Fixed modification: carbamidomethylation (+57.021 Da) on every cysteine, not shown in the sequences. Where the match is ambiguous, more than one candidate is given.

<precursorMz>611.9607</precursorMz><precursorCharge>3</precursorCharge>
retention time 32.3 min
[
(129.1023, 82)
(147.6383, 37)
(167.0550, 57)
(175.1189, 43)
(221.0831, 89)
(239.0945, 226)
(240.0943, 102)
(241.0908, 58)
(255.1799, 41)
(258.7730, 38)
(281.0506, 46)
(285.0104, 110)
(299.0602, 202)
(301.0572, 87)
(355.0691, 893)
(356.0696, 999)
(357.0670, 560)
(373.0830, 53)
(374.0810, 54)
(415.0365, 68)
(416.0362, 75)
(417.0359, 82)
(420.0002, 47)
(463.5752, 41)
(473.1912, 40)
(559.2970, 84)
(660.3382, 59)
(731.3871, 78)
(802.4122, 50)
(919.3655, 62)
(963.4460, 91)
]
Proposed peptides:
  AYHGNTM[Oxidation]GALAATGQAQR (confidence 90%)
Mods: oxidation on M7
Chemical formula: C75H120N26O26S
Precursor error: +0.8 ppm
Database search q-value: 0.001
Protein: Aminotransferase (BATR1942_02230, A0ABM5LUG0)
Location: 144-161
Observed mass: 1832.860 Da
Residues the ladder does not order: A1-A9, G14-Q17
Peak identities: y1 +R (175.1189), y5 (559.2970), y6 +T (660.3382), y7 +A (731.3871), y8 +A (802.4122), b9 (919.3655)

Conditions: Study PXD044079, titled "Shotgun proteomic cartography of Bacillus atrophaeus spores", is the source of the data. Sample origin: Bacillus atrophaeus ATCC 9372. Recorded for this sample: strain: ATCC 9372; material: spores; extract: SDS-PAGE single band, trypsin digest. The digestion used trypsin. The mass spectrometer used for acquisition was Q Exactive HF.